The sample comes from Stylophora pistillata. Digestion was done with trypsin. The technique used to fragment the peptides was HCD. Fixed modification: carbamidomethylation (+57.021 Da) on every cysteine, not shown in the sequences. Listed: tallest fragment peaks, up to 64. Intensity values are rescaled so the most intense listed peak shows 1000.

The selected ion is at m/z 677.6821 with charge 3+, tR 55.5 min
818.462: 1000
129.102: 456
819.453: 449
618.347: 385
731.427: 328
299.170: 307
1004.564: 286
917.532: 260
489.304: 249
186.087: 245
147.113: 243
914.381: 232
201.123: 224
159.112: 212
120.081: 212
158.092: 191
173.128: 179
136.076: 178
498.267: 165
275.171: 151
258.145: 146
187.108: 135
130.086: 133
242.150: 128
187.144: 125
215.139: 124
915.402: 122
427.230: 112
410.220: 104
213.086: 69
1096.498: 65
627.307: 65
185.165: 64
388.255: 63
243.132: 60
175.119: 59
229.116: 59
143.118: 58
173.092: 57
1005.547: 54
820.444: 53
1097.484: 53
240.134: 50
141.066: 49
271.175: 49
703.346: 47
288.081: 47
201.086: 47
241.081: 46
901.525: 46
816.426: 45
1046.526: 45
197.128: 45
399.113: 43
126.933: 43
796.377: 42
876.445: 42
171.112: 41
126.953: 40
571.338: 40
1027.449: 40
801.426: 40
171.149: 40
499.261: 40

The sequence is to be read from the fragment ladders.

The precursor ion (m/z 677.6821, charge 3+) has a neutral mass of 2030.024 Da.

The y ladder begins at 19.018 (water plus a proton) and is read from the C-terminus:
y1 147.113: +128.095 = K
y2 275.171: +128.058 = Q
y3 388.255: +113.084 = L/I
y4 489.304: +101.049 = T
y5 618.347: +129.043 = E
y6 731.427: +113.080 = L/I
y7 818.462: +87.035 = S
y8 917.532: +99.070 = V
y9 1004.564: +87.032 = S
Spacing between the final y ion and MH+: 1026.47 = a gap, not read here

b ladder, starting at 1.007 for a proton, read from the N-terminus:
b2 186.087: +185.080 = a gap that could be A + N, or G + Q
b3 299.170: +113.083 = L/I
b4 427.230: +128.060 = Q
b5 498.267: +71.037 = A
b6 627.307: +129.040 = E
b? 914.381: +287.074 = a gap, not read here

Between the cleavages of b 914.381 and y 1004.564, by the precursor mass: 113.09 = L/I

Putting the steps together: <gap 185.080>LQAE<gap 287.074>LSVSLETLQK. This is not a full sequence. I and L are not distinguished.

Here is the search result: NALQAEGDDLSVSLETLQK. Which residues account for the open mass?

The gap of 185.080 is NA, calculated 185.080.
The gap of 287.074 is GDD, calculated 287.075.
Calculated mass 2030.017 Da; observed 2030.024 Da.

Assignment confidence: very high, 99%
Assigned peaks: y7 = 818.462, y1-H2O = 129.102, y5 = 618.347, y6 = 731.427, b3 = 299.170, y9 = 1004.564, y8 = 917.532, y4 = 489.304, b2 = 186.087, y1 = 147.113, b9 = 914.381, internal LS = 201.123, internal SV-CO = 159.112, a2 = 158.092, internal LS-CO = 173.128, b5 = 498.267, y2 = 275.171, y2-NH3 = 258.145, internal SV = 187.108, y1-NH3 = 130.086, internal LQ = 242.150, internal TL-CO = 187.144, internal TL = 215.139, b4 = 427.230, b11-H2O = 1096.498, b6 = 627.307, y3 = 388.255, internal LE = 243.132, internal DL = 229.116, internal AE-CO = 173.092, b11-NH3 = 1097.484, a3 = 271.175, internal GDD = 288.081, internal AE = 201.086, internal TL-H2O = 197.128, y7-NH3 = 801.426